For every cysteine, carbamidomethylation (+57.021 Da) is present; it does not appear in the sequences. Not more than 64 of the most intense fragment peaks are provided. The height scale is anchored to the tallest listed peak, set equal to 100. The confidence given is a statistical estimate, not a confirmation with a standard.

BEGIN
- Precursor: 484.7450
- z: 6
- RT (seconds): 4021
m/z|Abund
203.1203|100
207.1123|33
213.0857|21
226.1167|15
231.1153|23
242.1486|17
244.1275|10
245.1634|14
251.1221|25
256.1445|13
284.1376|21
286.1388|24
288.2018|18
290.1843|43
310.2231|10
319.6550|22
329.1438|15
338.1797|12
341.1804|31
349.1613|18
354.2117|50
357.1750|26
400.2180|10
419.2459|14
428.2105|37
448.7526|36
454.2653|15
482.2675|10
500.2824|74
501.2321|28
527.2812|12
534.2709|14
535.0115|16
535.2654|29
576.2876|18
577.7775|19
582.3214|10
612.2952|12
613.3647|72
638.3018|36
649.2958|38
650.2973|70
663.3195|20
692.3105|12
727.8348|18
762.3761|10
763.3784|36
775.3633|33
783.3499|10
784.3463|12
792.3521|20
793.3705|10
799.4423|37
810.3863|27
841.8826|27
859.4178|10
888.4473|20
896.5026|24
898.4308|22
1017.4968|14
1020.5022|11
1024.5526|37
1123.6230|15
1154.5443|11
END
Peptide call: ADVAAVLGAPDKIVEANDHEIHHYYR, 0.99
Modified residues: none
Elemental formula: C129H195N37O40
Calculated mass: 2902.4362 Da
Mass error: -3.4 ppm
Bond coverage: 16 of 25
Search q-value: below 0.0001
Protein: Outer membrane protein assembly factor BamE domain-containing protein (NITMOv2_0246, A0A0K2G6X8)
Residues: 47-72
Residues the ladder does not order: A1-V3, L7-K12, N17-D18, Y25-R26
Peak assignments: 338.18 is y2; 251.12 is y3++; 638.30 is y4; 319.66 is y4++; 775.36 is y5; 888.45 is y6; 1017.50 is y7; 1154.54 is y8; 577.78 is y8++; 692.31 is y10++; 727.83 is y11++; 792.35 is y12++; 841.88 is y13++; 898.43 is y14++; 286.14 is b3; 357.18 is b4; 428.21 is b5; 527.28 is b6; 783.35 is y12-H2O++; 400.22 is a5; 226.12 is int(GAP); 242.15 is int(VAA); 341.18 is int(PDK); 454.27 is int(PDKI)

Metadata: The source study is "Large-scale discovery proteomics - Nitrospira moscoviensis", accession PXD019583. The sample derives from Nitrospira moscoviensis. Sample details: run type: fraction series; strain: M-1; genome: NZ_CP011801.1; material: cells; medium: NOB mineral salts medium with nitrite; setting: membrane bioreactor, steady state; extract: soluble protein fraction, high pH reversed-phase fractionated; fraction: high pH fraction 8. Enzyme used for proteolysis: trypsin. Instrument = Q Exactive.